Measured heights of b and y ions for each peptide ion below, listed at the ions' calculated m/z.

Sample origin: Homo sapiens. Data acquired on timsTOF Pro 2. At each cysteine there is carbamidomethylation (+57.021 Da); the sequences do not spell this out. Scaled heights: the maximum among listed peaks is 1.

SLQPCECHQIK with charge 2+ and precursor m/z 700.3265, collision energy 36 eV
<peaks>
525.314;1.00 "y4"
685.345;0.86 "y5"
974.418;0.47 "y7"
1071.471;0.19 "y8"
1199.530;0.71 "y9"
</peaks>

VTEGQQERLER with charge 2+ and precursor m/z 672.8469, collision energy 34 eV
<peaks>
304.162;1.00 "y2"
330.166;0.59 "b3"
417.246;0.41 "y3"
515.246;0.35 "b5"
643.305;0.55 "b6"
1170.575;0.93 "b10"
</peaks>

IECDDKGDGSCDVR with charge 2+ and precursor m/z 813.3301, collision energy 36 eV
<peaks>
274.187;1.00 "y2"
389.214;0.31 "y3"
403.165;0.60 "b3"
518.192;0.42 "b4"
549.245;0.50 "y4"
633.218;0.48 "b5"
636.277;0.62 "y5"
693.298;0.99 "y6"
761.313;0.23 "b6"
808.325;0.64 "y7"
865.347;0.41 "y8"
933.362;0.09 "b8"
990.383;0.19 "b9"
993.442;0.20 "y9"
1108.469;0.36 "y10"
1223.496;0.35 "y11"
1237.446;0.10 "b11"
1352.473;0.43 "b12"
1383.526;0.22 "y12"
</peaks>

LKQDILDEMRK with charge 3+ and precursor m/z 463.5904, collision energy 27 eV
<peaks>
339.666;0.50 "y5²⁺"
434.254;0.24 "y3"
485.272;0.19 "b4"
563.297;0.47 "y4"
598.356;0.17 "b5"
678.324;0.38 "y5"
791.408;1.00 "y6"
904.492;0.98 "y7"
1019.519;0.22 "y8"
</peaks>

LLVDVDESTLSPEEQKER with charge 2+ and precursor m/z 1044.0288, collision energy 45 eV
<peaks>
441.271;0.64 "b4"
540.339;0.65 "b5"
560.315;0.50 "y4"
655.366;0.17 "b6"
689.358;0.68 "y5"
784.409;0.11 "b7"
915.453;0.38 "y7"
972.488;0.47 "b9"
1002.485;0.12 "y8"
1303.649;0.15 "y11"
1432.691;1.00 "y12"
1547.718;0.44 "y13"
</peaks>

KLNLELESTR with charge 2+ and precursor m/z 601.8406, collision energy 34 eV
<peaks>
356.229;0.45 "b3"
363.199;1.00 "y3"
492.241;0.13 "y4"
605.325;0.98 "y5"
711.440;0.09 "b6"
734.368;0.63 "y6"
840.483;0.56 "b7"
847.452;0.46 "y7"
961.495;0.54 "y8"
1074.579;0.65 "y9"
</peaks>

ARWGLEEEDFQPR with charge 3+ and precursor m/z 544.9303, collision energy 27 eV
<peaks>
228.146;1.00 "b2"
400.230;0.16 "y3"
471.246;0.86 "b4"
547.299;0.43 "y4"
662.326;0.16 "y5"
713.373;0.59 "b6"
</peaks>

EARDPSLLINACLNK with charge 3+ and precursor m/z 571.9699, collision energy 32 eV
<peaks>
374.240;0.20 "y3"
472.215;0.78 "b4"
534.270;0.62 "y4"
605.308;0.82 "y5"
882.468;0.76 "b8"
1058.603;1.00 "y9"
</peaks>

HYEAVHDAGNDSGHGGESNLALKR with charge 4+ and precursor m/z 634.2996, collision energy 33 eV
<peaks>
301.130;0.45 "b2"
369.172;0.36 "b6²⁺"
426.685;1.00 "b7²⁺"
430.172;0.25 "b3"
462.204;0.39 "b8²⁺"
487.335;0.70 "y4"
501.209;0.28 "b4"
522.793;0.22 "y10²⁺"
591.323;0.67 "y11²⁺"
600.278;0.53 "b5"
600.419;0.42 "y5"
605.250;0.17 "b11²⁺"
648.766;0.30 "b12²⁺"
663.350;0.43 "y13²⁺"
714.462;0.41 "y6"
745.806;0.59 "b14²⁺"
774.317;0.33 "b15²⁺"
801.494;0.23 "y7"
806.395;0.09 "y16²⁺"
852.363;0.08 "b7"
967.957;0.49 "y19²⁺"
987.558;0.40 "y9"
1044.580;0.46 "y10"
1238.660;0.08 "y12"
</peaks>

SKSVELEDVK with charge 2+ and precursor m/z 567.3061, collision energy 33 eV
<peaks>
361.208;0.33 "y3"
490.251;0.33 "y4"
603.335;0.28 "y5"
831.446;0.11 "y7"
888.431;0.44 "b8"
918.478;1.00 "y8"
</peaks>